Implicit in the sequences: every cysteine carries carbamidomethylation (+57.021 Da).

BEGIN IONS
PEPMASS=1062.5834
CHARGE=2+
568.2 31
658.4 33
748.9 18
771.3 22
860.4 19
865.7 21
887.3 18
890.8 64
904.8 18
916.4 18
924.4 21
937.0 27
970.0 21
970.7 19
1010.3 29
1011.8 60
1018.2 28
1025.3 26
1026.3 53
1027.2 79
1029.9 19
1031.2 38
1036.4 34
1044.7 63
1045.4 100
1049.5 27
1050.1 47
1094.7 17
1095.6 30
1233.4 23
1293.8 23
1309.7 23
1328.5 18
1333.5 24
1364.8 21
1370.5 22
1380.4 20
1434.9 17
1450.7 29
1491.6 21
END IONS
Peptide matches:
1. AVNM[+15.9949]IQAATNPLLLIGAGANR (confidence 90%)
Formula: C91H158N28O28S | Calculated monoisotopic mass: 2123.1521 Da | Error: +0.1 ppm | Matched intensity: 19% | Backbone bonds with an ion: 6 of 20 | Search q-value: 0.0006 | From protein: NADP-dependent glyceraldehyde-3-phosphate dehydrogenase (KP509_04G012500, A0A8T2UXD0) | Location: 205-225 | Taxon: Ceratopteris richardii | Observed mass: 2123.152 Da
Interpreted peaks: 658.4 [y7], 771.3 [y8], 916.4 [b9], 1018.2 [y20-H2O^2+], 1027.2 [y20^2+], 1094.7 [y11], 1309.7 [y13], 1434.9 [y15-NH3]

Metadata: Sampled organism(s): Ceratopteris richardii. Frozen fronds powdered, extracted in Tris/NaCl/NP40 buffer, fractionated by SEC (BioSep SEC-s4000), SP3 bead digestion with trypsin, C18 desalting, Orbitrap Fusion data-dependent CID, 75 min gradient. Sample conditions: run type: fraction series; material: frond extract; extract: native extract, size exclusion chromatography. Protein digestion was performed with trypsin. Acquisition was done on Orbitrap Fusion. MS2 resolution: low (0.5 m/z tolerance).